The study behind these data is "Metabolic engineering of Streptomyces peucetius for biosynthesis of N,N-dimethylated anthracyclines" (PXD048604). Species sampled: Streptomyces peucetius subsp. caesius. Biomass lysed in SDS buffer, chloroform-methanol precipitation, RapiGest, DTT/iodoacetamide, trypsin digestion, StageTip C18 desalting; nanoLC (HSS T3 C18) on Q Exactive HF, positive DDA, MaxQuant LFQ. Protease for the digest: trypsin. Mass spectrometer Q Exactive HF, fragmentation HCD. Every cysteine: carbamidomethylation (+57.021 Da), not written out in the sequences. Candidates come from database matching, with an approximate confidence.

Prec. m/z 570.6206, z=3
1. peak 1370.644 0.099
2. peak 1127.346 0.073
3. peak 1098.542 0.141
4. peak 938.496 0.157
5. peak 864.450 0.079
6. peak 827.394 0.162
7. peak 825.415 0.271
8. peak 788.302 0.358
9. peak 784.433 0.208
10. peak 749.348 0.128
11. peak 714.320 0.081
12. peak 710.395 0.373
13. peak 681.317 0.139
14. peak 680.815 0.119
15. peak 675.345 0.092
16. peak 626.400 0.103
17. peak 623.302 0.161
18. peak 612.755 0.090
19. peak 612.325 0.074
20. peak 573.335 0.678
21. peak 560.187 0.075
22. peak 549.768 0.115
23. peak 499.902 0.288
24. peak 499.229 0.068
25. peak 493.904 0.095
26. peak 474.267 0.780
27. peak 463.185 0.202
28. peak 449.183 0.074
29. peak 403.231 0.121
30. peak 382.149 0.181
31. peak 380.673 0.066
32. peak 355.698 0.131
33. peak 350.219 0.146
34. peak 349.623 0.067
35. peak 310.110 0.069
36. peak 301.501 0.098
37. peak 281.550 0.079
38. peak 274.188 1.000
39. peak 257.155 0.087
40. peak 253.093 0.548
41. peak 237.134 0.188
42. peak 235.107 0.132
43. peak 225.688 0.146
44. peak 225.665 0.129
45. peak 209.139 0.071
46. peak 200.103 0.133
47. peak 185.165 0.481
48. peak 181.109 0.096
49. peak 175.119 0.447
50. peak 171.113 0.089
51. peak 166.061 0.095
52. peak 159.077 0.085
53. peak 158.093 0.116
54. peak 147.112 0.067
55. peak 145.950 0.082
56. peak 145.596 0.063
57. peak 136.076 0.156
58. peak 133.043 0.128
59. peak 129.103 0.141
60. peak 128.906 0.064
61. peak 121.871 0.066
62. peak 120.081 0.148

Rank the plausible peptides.
LVHDFCLDHVAEVR, probability 99%

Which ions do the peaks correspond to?
- 120.081: imm. F
- 133.043: imm. C(cam)
- 158.093: y1-17
- 171.113: internal VA
- 175.119: y1
- 185.165: a2
- 209.139: internal VH-28
- 237.134: internal VH
- 253.093: internal HD
- 274.188: y2
- 350.219: b3
- 355.698: y6^2
- 403.231: y3
- 474.267: y4
- 499.229: internal VHDF
- 499.902: y12^3
- 549.768: y9^2
- 573.335: y5
- 612.325: b5
- 623.302: y10^2
- 680.815: y11^2
- 681.317: y11^2+i
- 710.395: y6
- 749.348: y12^2
- 825.415: y7
- 938.496: y8
- 1098.542: y9